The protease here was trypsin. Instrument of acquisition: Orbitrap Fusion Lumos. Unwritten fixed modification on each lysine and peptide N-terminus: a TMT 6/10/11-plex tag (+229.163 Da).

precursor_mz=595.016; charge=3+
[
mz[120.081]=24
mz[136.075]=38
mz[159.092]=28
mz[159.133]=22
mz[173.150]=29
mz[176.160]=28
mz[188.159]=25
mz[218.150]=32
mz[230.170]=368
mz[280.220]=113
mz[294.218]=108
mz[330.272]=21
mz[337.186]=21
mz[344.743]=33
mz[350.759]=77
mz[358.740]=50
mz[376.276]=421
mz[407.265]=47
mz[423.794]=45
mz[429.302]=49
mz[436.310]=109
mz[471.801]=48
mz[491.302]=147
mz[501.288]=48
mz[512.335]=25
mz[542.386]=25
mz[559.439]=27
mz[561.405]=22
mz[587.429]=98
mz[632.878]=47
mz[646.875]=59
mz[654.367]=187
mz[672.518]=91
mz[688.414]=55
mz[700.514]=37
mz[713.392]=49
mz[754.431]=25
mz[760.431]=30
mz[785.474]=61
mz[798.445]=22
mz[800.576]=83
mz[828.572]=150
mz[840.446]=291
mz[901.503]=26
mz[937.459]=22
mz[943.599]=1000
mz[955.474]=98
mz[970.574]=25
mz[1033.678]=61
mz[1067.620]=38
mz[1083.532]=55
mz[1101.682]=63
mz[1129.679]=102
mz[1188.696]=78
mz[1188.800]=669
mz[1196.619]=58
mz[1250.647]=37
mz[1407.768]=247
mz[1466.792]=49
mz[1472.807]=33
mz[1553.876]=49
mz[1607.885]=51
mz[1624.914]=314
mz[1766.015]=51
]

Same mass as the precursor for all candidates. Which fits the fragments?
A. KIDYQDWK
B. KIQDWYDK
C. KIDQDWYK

Select B (KIQDWYDK). b and y ions that find a matching peak: 8 for A, 16 for B and 10 for C.

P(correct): 0.99
Explained peaks: 376.276 y1, 491.302 y2, 654.367 y3, 840.446 y4, 955.474 y5, 1083.532 y6, 1196.619 y7, 587.429 b1, 294.218 b1^2, 700.514 b2, 350.759 b2^2, 828.572 b3, 943.599 b4, 1129.679 b5, 646.875 b6^2, 1407.768 b7, 937.459 y5-H2O, 559.439 a1, 672.518 a2, 800.576 a3, 1101.682 a5, 136.075 imm. Y, 159.092 imm. W, 230.170 cleaved tag